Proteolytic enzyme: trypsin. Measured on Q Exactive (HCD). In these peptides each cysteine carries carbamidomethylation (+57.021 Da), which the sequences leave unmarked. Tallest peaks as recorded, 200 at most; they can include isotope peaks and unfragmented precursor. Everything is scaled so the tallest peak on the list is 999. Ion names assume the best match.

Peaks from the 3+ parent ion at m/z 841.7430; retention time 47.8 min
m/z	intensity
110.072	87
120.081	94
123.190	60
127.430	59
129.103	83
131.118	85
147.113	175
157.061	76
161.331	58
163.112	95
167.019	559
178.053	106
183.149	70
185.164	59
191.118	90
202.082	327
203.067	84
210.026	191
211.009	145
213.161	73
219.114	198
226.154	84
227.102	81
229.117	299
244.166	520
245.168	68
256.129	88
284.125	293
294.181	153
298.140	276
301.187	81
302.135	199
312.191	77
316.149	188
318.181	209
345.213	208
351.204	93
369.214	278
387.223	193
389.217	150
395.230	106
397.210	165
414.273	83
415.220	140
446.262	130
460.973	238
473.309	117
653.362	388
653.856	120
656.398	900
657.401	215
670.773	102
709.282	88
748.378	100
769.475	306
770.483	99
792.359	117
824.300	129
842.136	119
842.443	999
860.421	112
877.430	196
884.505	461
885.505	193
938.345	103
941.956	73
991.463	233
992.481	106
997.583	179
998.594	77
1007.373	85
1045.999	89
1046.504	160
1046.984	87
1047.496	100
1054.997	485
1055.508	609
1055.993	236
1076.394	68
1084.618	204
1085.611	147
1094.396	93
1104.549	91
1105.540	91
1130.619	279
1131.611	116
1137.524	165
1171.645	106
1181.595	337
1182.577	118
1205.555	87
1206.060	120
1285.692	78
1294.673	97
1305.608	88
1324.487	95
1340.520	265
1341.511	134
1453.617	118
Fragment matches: 147.11 (y(1)), 244.17 (y(2)), 345.21 (y(3)), 446.26 (y(4)), 656.40 (y(6)), 769.48 (y(7)), 884.51 (y(8)), 997.58 (y(9)), 1084.62 (y(10)), 1171.65 (y(11)), 1285.69 (y(12)), 877.43 (y(16)²⁺), 941.96 (y(17)²⁺), 1055.00 (y(19)²⁺), 1104.55 (y(20)²⁺), 1205.56 (y(22)²⁺), 229.12 (b(2)), 316.15 (b(3)), 415.22 (b(4)), 129.10 (y(1)-H2O), 226.15 (y(2)-H2O), 1046.00 (y(19)-H2O²⁺), 1046.50 (y(19)-NH3²⁺), 298.14 (b(3)-H2O), 397.21 (b(4)-H2O), 387.22 (a(4)), 284.13 (internal N[Deamidated]SV-H2O), 294.18 (internal PLT-H2O), 302.14 (internal N[Deamidated]SV), 312.19 (internal PLT), 110.07 (imm(H)), 245.17 (y(2) iso1), 657.40 (y(6) iso1), 770.48 (y(7) iso1), 885.51 (y(8) iso1), 998.59 (y(9) iso1), 1055.51 (y(19)²⁺ iso1), 1206.06 (y(22)²⁺ iso1)
Candidate: LN[Deamidated]SVPEEHTDDNSSIDLPLTTPK
How sure: confident, 98%
PTMs: deamidation on N2 | Chemical formula: C107H171N27O43 | Monoisotopic mass: 2522.2024 Da | Explained intensity: 46% | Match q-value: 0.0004 | Measured neutral mass: 2522.207 Da